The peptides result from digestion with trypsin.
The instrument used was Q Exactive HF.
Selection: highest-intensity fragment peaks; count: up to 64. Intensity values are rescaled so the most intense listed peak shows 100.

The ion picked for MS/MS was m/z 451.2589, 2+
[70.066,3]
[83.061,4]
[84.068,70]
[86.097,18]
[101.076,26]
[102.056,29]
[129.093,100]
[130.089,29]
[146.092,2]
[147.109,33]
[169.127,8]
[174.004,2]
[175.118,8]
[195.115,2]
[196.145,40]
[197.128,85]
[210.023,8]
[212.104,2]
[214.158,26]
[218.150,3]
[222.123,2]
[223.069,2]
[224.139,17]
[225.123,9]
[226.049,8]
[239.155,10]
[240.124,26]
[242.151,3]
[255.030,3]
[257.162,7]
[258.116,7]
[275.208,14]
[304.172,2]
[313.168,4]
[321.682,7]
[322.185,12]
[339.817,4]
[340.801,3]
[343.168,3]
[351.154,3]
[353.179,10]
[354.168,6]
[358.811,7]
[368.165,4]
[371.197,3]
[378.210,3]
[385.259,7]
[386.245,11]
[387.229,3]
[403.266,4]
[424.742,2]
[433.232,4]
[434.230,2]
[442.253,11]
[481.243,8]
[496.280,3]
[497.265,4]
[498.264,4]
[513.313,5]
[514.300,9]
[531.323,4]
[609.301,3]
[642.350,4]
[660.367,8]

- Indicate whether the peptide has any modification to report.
  No modification to report.

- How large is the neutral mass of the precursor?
  Taking the proton mass 1.00728 off the m/z and then multiplying by 2 gives 900.503 Da.

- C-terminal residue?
  K (lysine).

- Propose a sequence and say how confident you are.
  1) QIEQQKK	high, 99%

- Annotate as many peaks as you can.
  275.208 → y2 +KK
403.266 → y3 +Q
531.323 → y4 +Q
660.367 → y5 +E
387.229 → y6++ +I
242.151 → b2 +QI
371.197 → b3 +E
378.210 → b6++ +QQK
385.259 → y3-H2O
386.245 → y3-NH3
513.313 → y4-H2O
514.300 → y4-NH3
642.350 → y5-H2O
321.682 → y5-H2O++
224.139 → b2-H2O
225.123 → b2-NH3
353.179 → b3-H2O
354.168 → b3-NH3
481.243 → b4-H2O
609.301 → b5-H2O
214.158 → a2
442.253 → prec-H2O++
86.097 → immonium L/I
102.056 → immonium E